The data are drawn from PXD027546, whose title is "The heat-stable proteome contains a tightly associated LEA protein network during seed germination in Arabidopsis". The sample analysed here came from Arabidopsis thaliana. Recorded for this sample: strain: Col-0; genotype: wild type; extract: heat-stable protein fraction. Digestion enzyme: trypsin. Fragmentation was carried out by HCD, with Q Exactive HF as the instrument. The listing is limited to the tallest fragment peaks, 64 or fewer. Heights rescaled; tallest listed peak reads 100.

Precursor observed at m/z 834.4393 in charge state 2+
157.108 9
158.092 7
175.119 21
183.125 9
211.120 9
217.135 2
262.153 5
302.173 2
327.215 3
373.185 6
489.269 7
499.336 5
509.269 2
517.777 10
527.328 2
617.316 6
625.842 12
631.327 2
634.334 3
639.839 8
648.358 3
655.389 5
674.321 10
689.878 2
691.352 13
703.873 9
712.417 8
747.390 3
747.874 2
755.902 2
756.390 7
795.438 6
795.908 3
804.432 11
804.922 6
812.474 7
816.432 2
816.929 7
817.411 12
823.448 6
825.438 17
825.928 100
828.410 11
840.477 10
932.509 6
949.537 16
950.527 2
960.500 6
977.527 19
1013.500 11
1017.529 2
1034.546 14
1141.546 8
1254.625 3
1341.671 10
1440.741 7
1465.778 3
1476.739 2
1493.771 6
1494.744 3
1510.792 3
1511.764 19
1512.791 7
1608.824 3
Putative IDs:
1) RAVSLQGQHGPFQSR	confident, 99%
Molecular formula: C71H114N26O21; Share of listed intensity explained: 82%; Cleavages seen: 13 of 14; Cleavage: one end was not made by the enzyme
Peak assignments:
157.108 9 y1-H2O+
158.092 7 y1-NH3+
175.119 21 y1+
183.125 9 ?
211.120 9 b2-NH3+
217.135 2 ?
262.153 5 y2+
302.173 2 ?
327.215 3 b3+
373.185 6 y3-NH3+
489.269 7 b9++
499.336 5 a5+
509.269 2 b10-NH3++
517.777 10 b10++
527.328 2 b5+
617.316 6 y5-NH3+
625.842 12 ?
631.327 2 b12-NH3++
634.334 3 y5+
639.839 8 b12++
648.358 3 ?
655.389 5 b6+
674.321 10 y6-NH3+
689.878 2 ?
691.352 13 y6+
703.873 9 b13++
712.417 8 b7+
747.390 3 b14++
747.874 2 y14-NH3++
755.902 2 ?
756.390 7 y14++
795.438 6 ?
795.908 3 ?
804.432 11 ?
804.922 6 ?
812.474 7 a8+
816.432 2 ?
816.929 7 ?
817.411 12 ?
823.448 6 b8-NH3+
825.438 17 precursor-H2O++
825.928 100 precursor-NH3++
828.410 11 y7+
840.477 10 b8+
932.509 6 ?
949.537 16 a9+
950.527 2 ?
960.500 6 b9-NH3+
977.527 19 b9+
1013.500 11 y9+
1017.529 2 b10-NH3+
1034.546 14 b10+
1141.546 8 y10+
1254.625 3 y11+
1341.671 10 y12+
1440.741 7 y13+
1465.778 3 a14+
1476.739 2 b14-NH3+
1493.771 6 b14+
1494.744 3 y14-NH3+
1510.792 3 ?
1511.764 19 y14+
1512.791 7 ?
1608.824 3 ?